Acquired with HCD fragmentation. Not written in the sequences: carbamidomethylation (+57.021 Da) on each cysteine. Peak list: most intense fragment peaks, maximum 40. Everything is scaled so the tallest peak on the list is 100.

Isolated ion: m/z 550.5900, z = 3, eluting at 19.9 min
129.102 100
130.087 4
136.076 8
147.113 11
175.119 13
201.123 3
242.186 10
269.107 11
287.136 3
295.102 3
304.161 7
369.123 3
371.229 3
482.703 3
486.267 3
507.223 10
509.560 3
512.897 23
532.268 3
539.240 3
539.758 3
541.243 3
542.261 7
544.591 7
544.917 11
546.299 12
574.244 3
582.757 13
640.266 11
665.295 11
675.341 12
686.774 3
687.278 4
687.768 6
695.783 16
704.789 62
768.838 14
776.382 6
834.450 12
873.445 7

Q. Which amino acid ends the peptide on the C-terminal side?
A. Arginine (R)

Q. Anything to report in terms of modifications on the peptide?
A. No, none to report.

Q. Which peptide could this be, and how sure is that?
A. LKEDCNNTENKER, confident

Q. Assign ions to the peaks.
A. 175.119 (y1) | 242.186 (b2) | 287.136 (y2-17) | 304.161 (y2) | 371.229 (b3) | 512.897 (y12^3+) | 544.591 (precursor-18^3+) | 544.917 (precursor-17^3+) | 546.299 (y4) | 574.244 (y9-17^2+) | 582.757 (y9^2+) | 640.266 (y10^2+) | 665.295 (b11-17^2+) | 675.341 (y5) | 695.783 (y11-18^2+) | 704.789 (y11^2+) | 768.838 (y12^2+) | 776.382 (y6)